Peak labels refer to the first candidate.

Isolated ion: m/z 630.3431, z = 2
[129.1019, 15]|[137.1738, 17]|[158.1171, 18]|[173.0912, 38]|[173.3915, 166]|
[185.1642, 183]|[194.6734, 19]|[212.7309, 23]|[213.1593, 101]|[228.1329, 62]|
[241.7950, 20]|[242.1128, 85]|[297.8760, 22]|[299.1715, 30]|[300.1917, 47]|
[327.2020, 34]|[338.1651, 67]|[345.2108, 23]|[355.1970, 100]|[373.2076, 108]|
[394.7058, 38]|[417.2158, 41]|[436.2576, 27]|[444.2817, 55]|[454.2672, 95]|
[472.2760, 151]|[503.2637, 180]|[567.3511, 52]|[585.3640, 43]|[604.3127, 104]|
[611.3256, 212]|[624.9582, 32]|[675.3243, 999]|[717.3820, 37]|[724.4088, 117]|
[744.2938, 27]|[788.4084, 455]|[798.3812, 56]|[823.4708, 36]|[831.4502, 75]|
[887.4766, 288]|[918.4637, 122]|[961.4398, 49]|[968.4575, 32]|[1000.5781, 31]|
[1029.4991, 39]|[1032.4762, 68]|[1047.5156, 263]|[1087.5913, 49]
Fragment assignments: 675.32: y6, 338.17: y6(2+), 788.41: y7 +I, 394.71: y7(2+), 887.48: y8 +V, 1087.59: y10 +SL, 173.09: b2 +AT, 373.21: b4 +SL, 472.28: b5 +V, 585.36: b6 +I, 611.33: y6-CH4SO, 724.41: y7-CH4SO, 242.11: b3-H2O, 355.20: b4-H2O, 454.27: b5-H2O, 567.35: b6-H2O, 345.21: a4, 444.28: a5, 300.19: internal SLV
Sequence: ATSLVIPAM[+15.9949]QGR
Estimated probability: 0.90
Chemical formula: C53H94N16O17S
Theoretical neutral mass: 1258.6704 Da
Error: +1.0 ppm
Share of listed intensity explained: 61%
Bond coverage: 4 of 11
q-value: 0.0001
Taxon: Ferrimicrobium acidiphilum
Measured neutral mass: 1258.672 Da
Residues the ladder does not order: A1-T2, S3-L4, P7-R12
Apparently also in the isolation window: LVESNLTPC[+57.0215]VK, charge 2, m/z 630.34; its peaks: 213.16: b2, 503.26: y4, 604.31: y5, 918.46: y8, 1047.52: y9

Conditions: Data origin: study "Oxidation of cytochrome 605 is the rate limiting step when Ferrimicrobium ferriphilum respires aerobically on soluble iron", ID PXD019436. Sampled organism(s): Ferrimicrobium acidiphilum DSM 19497. Digested with trypsin. Instrument: Orbitrap Fusion; fragmentation: HCD.